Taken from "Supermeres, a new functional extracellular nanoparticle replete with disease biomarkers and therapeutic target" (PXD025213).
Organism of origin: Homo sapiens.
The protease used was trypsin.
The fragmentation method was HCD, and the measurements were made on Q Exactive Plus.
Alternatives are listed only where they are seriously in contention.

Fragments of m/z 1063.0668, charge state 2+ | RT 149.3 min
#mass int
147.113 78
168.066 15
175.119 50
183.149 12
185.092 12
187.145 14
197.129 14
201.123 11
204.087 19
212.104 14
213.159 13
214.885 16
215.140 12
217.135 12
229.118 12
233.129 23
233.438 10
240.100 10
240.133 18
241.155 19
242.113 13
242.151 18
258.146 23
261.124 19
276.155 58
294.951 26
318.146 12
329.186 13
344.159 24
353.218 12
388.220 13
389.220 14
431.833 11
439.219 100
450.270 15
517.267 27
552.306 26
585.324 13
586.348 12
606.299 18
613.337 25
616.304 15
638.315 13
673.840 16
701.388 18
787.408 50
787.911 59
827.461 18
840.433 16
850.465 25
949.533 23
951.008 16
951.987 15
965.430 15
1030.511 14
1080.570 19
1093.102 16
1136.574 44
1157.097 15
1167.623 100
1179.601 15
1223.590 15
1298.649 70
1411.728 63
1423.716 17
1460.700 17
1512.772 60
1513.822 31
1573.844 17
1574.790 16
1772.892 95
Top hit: (pyro)-QIKPYTLMSMVANLLYEK
Confidence: 0.99
Chemical formula: C98H157N21O27S2 | Explained intensity: 61% | Backbone bonds with an ion: 15 of 17 | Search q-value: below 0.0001 | Protein: Proteasome subunit beta type-3 (PSMB3, P49720) | Residues: 81-98 | Species: Homo sapiens | Neutral mass: 2124.119 Da
Fragment assignments: 147.113: y1; 187.145: internal TL-28; 197.129: a2; 215.140: internal TL; 233.129: internal PY-28; 258.146: y2-18; 261.124: internal PY; 276.155: y2; 318.146: internal SMV; 353.218: b3; 389.220: internal KPY; 439.219: y3; 450.270: b4; 552.306: y4; 606.299: internal PYTLM; 613.337: b5; 638.315: b11^2; 673.840: b12^2; 787.408: b14^2; 787.911: b14^2 iso1; 827.461: b7; 850.465: y7; 949.533: y8; 951.008: y16^2; 1080.570: y9; 1167.623: y10; 1298.649: y11; 1411.728: y12; 1512.772: y13; 1772.892: y15